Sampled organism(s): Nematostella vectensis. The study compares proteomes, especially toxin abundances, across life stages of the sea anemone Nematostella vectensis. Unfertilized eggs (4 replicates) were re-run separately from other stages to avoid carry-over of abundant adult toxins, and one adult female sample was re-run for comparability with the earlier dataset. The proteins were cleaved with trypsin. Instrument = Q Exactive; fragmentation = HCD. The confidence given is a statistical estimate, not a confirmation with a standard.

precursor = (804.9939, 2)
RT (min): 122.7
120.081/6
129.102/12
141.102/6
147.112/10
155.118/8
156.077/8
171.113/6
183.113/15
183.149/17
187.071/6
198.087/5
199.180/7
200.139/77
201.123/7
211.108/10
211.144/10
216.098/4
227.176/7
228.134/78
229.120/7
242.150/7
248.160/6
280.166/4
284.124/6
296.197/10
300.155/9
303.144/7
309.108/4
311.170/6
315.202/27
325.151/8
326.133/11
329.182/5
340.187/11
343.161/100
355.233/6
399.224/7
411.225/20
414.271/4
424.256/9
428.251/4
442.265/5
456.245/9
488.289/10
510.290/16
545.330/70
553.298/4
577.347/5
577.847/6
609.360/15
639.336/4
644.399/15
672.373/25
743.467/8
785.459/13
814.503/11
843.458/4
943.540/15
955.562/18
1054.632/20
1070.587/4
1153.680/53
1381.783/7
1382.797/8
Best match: ILQSIVGILPSPIMK
Estimated probability: 99%
Mods: none | Formula: C75H133N17O19S | Share of listed intensity explained: 17% | Cleavages seen: 9 of 14 | Source protein: Uncharacterized protein (NEMVEDRAFT_v1g142057, A7T1P3) | Residues: 103-117 | Species: Nematostella vectensis | Observed mass: 1607.973 Da | Residues the ladder does not order: G7-I8, P10-S11, P12-M14
Marked peaks: y1-18 (129.102) | y1 (147.112) | a2 (199.180) | b2 (227.176) | b3 (355.233) | a4 (414.271) | b4-18 (424.256) | b4 (442.265) | y4 (488.289) | y6 (672.373) | y7 (785.459) | y9 (955.562) | y10 (1054.632) | y13 (1382.797)
Likely co-fragmented peptide: NIDLPIEAVVPSLTK (2+, m/z 804.97): b2 (228.134) | y2 (248.160) | b3 (343.161) | b4 (456.245) | y5 (545.330) | b5 (553.298) | y6 (644.399) | y7 (743.467) | y8 (814.503) | y9 (943.540) | y11 (1153.680) | y13 (1381.783)